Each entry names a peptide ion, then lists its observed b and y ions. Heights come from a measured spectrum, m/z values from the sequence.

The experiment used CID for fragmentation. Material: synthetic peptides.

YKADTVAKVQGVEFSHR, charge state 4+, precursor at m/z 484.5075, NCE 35
pk 156.593 39 (y(2)++), pk 175.119 94 (y(1)), pk 182.105 4 (b(3)++), pk 200.109 78 (y(3)++),
pk 273.643 328 (y(4)++), pk 290.142 24 (b(5)++), pk 292.166 235 (b(2)), pk 293.164 49 (b(8)+++),
pk 312.178 219 (y(2)), pk 320.495 50 (y(8)+++), pk 326.187 74 (b(9)+++), pk 338.164 189 (y(5)++),
pk 339.676 87 (b(6)++), pk 353.517 49 (y(9)+++), pk 363.203 56 (b(3)), pk 375.195 19 (b(7)++),
pk 387.698 79 (y(6)++), pk 387.880 79 (b(11)+++), pk 396.216 74 (y(10)+++), pk 399.210 643 (y(3)),
pk 416.209 83 (y(7)++), pk 419.895 127 (y(11)+++), pk 420.903 31 (b(12)+++), pk 439.243 72 (b(8)++),
pk 463.917 34 (b(13)+++), pk 478.230 36 (b(4)), pk 486.600 18 (y(13)+++), pk 488.777 16 (b(9)++),
pk 529.773 132 (y(9)++), pk 546.278 965 (y(4)), pk 548.622 790 (y(15)+++), pk 552.806 72 (b(10)++),
pk 579.277 201 (b(5)), pk 581.317 852 (b(11)++), pk 587.637 67 (b(16)+++), pk 591.320 542 (y(16)+++),
pk 593.820 266 (y(10)++), pk 629.339 999 (y(11)++), pk 630.851 541 (b(12)++), pk 675.321 835 (y(5)),
pk 678.346 352 (b(6)), pk 695.372 912 (b(13)++), pk 729.397 218 (y(13)++), pk 749.383 155 (b(7)),
pk 768.906 114 (b(14)++), pk 774.389 17 (y(6)), pk 786.910 57 (y(14)++), pk 812.422 18 (b(15)++),
pk 822.429 20 (y(15)++), pk 831.411 59 (y(7)), pk 877.478 36 (b(8)), pk 886.476 1 (y(16)++),
pk 959.469 23 (y(8)), pk 976.546 15 (b(9)), pk 1058.538 9 (y(9)), pk 1104.605 5 (b(10)),
pk 1161.626 2 (b(11))

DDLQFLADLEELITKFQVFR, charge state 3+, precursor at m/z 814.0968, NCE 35
pk 231.061 3 (b(2)), pk 275.161 1 (y(4)++), pk 322.187 5 (y(2)), pk 344.145 63 (b(3)),
pk 412.742 12 (y(6)++), pk 421.256 12 (y(3)), pk 463.266 11 (y(7)++), pk 472.204 69 (b(4)),
pk 519.808 15 (y(8)++), pk 549.314 19 (y(4)), pk 576.350 20 (y(9)++), pk 619.272 98 (b(5)),
pk 696.383 47 (y(5)), pk 705.393 25 (y(11)++), pk 732.356 126 (b(6)), pk 761.935 18 (y(12)++),
pk 803.393 67 (b(7)), pk 824.478 13 (y(6)), pk 854.967 509 (y(14)++), pk 911.509 551 (y(15)++),
pk 918.420 4 (b(8)), pk 925.525 34 (y(7)), pk 946.488 5 (b(16)++), pk 985.043 999 (y(16)++),
pk 1010.517 7 (b(17)++), pk 1031.504 11 (b(9)), pk 1038.609 22 (y(8)), pk 1060.052 7 (b(18)++),
pk 1105.615 54 (y(18)++), pk 1133.586 9 (b(19)++), pk 1151.693 10 (y(9)), pk 1160.547 4 (b(10)),
pk 1280.736 4 (y(10)), pk 1289.590 5 (b(11)), pk 1402.674 7 (b(12)), pk 1409.779 1 (y(11)),
pk 1515.758 2 (b(13)), pk 1522.863 3 (y(12)), pk 1616.805 1 (b(14))

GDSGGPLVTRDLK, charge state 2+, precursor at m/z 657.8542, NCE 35
pk 260.088 238 (b(3)), pk 260.197 238 (y(2)), pk 317.109 4 (b(4)), pk 366.224 2 (y(6)++),
pk 374.131 12 (b(5)), pk 375.224 12 (y(3)), pk 471.293 59 (y(8)++), pk 499.803 39 (y(9)++),
pk 528.259 51 (b(11)++), pk 528.314 51 (y(10)++), pk 531.325 29 (y(4)), pk 571.830 999 (y(11)++),
pk 584.267 24 (b(7)), pk 584.801 24 (b(12)++), pk 629.344 21 (y(12)++), pk 632.373 189 (y(5)),
pk 683.336 27 (b(8)), pk 731.441 81 (y(6)), pk 784.384 9 (b(9)), pk 844.525 14 (y(7)),
pk 940.485 15 (b(10)), pk 941.578 81 (y(8)), pk 998.599 15 (y(9)), pk 1055.512 553 (b(11)),
pk 1055.621 553 (y(10)), pk 1142.653 5 (y(11)), pk 1168.596 97 (b(12))

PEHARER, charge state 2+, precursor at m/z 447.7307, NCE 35
pk 175.119 227 (y(1)), pk 218.103 4 (b(4)++), pk 227.103 49 (b(2)), pk 266.154 7 (y(4)++),
pk 296.154 4 (b(5)++), pk 304.162 82 (y(2)), pk 334.683 999 (y(5)++), pk 360.675 20 (b(6)++),
pk 364.162 25 (b(3)), pk 399.204 92 (y(6)++), pk 435.199 36 (b(4)), pk 460.263 23 (y(3)),
pk 531.300 62 (y(4)), pk 591.300 40 (b(5)), pk 668.359 38 (y(5)), pk 720.342 273 (b(6)),
pk 797.401 7 (y(6))

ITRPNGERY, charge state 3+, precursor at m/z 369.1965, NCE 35
pk 182.081 3 (y(1)), pk 186.124 11 (b(3)++), pk 215.139 82 (b(2)), pk 234.116 1 (y(3)++),
pk 234.650 1 (b(4)++), pk 262.627 6 (y(4)++), pk 291.672 26 (b(5)++), pk 320.182 11 (b(6)++),
pk 338.182 16 (y(2)), pk 368.175 1 (y(6)++), pk 371.240 2 (b(3)), pk 384.704 3 (b(7)++),
pk 446.225 999 (y(7)++), pk 462.754 16 (b(8)++), pk 467.225 10 (y(3)), pk 468.293 3 (b(4)),
pk 496.749 918 (y(8)++), pk 524.246 38 (y(4)), pk 582.336 4 (b(5)), pk 638.289 9 (y(5)),
pk 639.357 4 (b(6)), pk 735.342 13 (y(6)), pk 768.400 1 (b(7))

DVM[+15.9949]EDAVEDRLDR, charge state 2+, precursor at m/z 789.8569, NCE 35
pk 290.146 21 (y(2)), pk 362.138 31 (b(3)), pk 402.204 23 (y(6)++), pk 403.230 63 (y(3)),
pk 487.257 999 (y(8)++), pk 491.181 40 (b(4)), pk 544.770 205 (y(9)++), pk 559.331 247 (y(4)),
pk 606.208 72 (b(5)), pk 609.291 70 (y(10)++), pk 645.288 15 (b(11)++), pk 674.358 159 (y(5)),
pk 677.245 132 (b(6)), pk 682.809 88 (y(11)++), pk 732.343 720 (y(12)++), pk 776.313 88 (b(7)),
pk 803.401 17 (y(6)), pk 902.469 15 (y(7)), pk 905.356 43 (b(8)), pk 973.506 141 (y(8)),
pk 1020.383 56 (b(9)), pk 1088.533 14 (y(9)), pk 1176.484 24 (b(10)), pk 1217.576 5 (y(10)),
pk 1289.568 41 (b(11)), pk 1364.611 1 (y(11)), pk 1404.595 361 (b(12)), pk 1463.679 1 (y(12))

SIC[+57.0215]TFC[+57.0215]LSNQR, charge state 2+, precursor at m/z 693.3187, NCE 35
pk 201.123 11 (b(2)), pk 303.178 80 (y(2)), pk 309.172 1 (y(5)++), pk 361.154 76 (b(3)),
pk 389.187 15 (y(6)++), pk 417.220 298 (y(3)), pk 462.202 38 (b(4)), pk 504.252 461 (y(4)),
pk 513.245 13 (y(8)++), pk 593.261 999 (y(9)++), pk 609.270 59 (b(5)), pk 617.337 166 (y(5)),
pk 769.301 64 (b(6)), pk 777.367 435 (y(6)), pk 882.385 105 (b(7)), pk 924.436 225 (y(7)),
pk 969.417 102 (b(8)), pk 1025.483 248 (y(8)), pk 1083.460 73 (b(9)), pk 1185.514 112 (y(9)),
pk 1211.518 98 (b(10)), pk 1298.598 2 (y(10))

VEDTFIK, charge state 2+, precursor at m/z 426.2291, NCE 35
pk 147.113 28 (y(1)), pk 229.118 427 (b(2)), pk 260.197 16 (y(2)), pk 344.145 43 (b(3)),
pk 376.695 4 (y(6)++), pk 407.265 18 (y(3)), pk 445.193 8 (b(4)), pk 508.313 70 (y(4)),
pk 592.261 15 (b(5)), pk 623.340 999 (y(5)), pk 705.345 37 (b(6)), pk 752.383 342 (y(6))

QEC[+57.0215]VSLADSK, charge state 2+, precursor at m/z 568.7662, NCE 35
pk 234.145 155 (y(2)), pk 258.108 54 (b(2)), pk 349.172 172 (y(3)), pk 360.200 5 (y(7)++),
pk 418.139 19 (b(3)), pk 420.209 310 (y(4)), pk 440.216 133 (y(8)++), pk 504.737 99 (y(9)++),
pk 517.208 34 (b(4)), pk 533.293 172 (y(5)), pk 620.325 999 (y(6)), pk 717.324 14 (b(6)),
pk 719.393 159 (y(7)), pk 788.361 14 (b(7)), pk 879.424 166 (y(8)), pk 903.388 77 (b(8)),
pk 990.420 29 (b(9)), pk 1008.467 97 (y(9))

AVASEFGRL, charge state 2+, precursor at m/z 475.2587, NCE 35
pk 171.113 294 (b(2)), pk 242.150 149 (b(3)), pk 288.203 48 (y(2)), pk 311.171 33 (y(5)++),
pk 329.182 79 (b(4)), pk 345.224 245 (y(3)), pk 354.687 11 (y(6)++), pk 390.206 237 (y(7)++),
pk 409.711 498 (b(8)++), pk 439.740 211 (y(8)++), pk 458.225 300 (b(5)), pk 492.293 558 (y(4)),
pk 605.293 89 (b(6)), pk 621.336 202 (y(5)), pk 662.314 30 (b(7)), pk 708.367 385 (y(6)),
pk 779.405 999 (y(7)), pk 818.416 183 (b(8)), pk 878.473 2 (y(8))

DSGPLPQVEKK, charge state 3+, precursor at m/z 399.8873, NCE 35
pk 138.108 18 (y(2)++), pk 147.113 22 (y(1)), pk 202.629 4 (y(3)++), pk 203.066 365 (b(2)),
pk 252.163 11 (y(4)++), pk 260.088 28 (b(3)), pk 275.208 73 (y(2)), pk 316.192 9 (y(5)++),
pk 357.140 14 (b(4)), pk 404.250 7 (y(3)), pk 421.261 60 (y(7)++), pk 469.787 999 (y(8)++),
pk 470.225 747 (b(5)), pk 503.319 43 (y(4)), pk 526.275 32 (b(10)++), pk 541.814 139 (y(10)++),
pk 567.277 6 (b(6)), pk 631.377 6 (y(5)), pk 695.336 3 (b(7)), pk 728.430 31 (y(6)),
pk 794.404 3 (b(8)), pk 841.514 1 (y(7)), pk 923.447 9 (b(9))

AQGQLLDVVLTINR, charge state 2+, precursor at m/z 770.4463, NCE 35
pk 257.124 2 (b(3)), pk 289.162 44 (y(2)), pk 385.183 15 (b(4)), pk 402.246 69 (y(3)),
pk 407.761 2 (y(7)++), pk 465.274 3 (y(8)++), pk 498.267 29 (b(5)), pk 503.294 229 (y(4)),
pk 521.816 6 (y(9)++), pk 578.358 3 (y(10)++), pk 611.351 51 (b(6)), pk 616.378 233 (y(5)),
pk 642.388 23 (y(11)++), pk 670.898 999 (y(12)++), pk 715.446 179 (y(6)), pk 726.378 57 (b(7)),
pk 734.928 16 (y(13)++), pk 814.515 75 (y(7)), pk 825.446 75 (b(8)), pk 924.515 108 (b(9)),
pk 929.541 210 (y(8)), pk 1037.599 129 (b(10)), pk 1042.625 161 (y(9)), pk 1138.647 45 (b(11)),
pk 1155.710 72 (y(10)), pk 1251.731 16 (b(12)), pk 1283.768 9 (y(11)), pk 1340.790 57 (y(12)),
pk 1365.774 6 (b(13))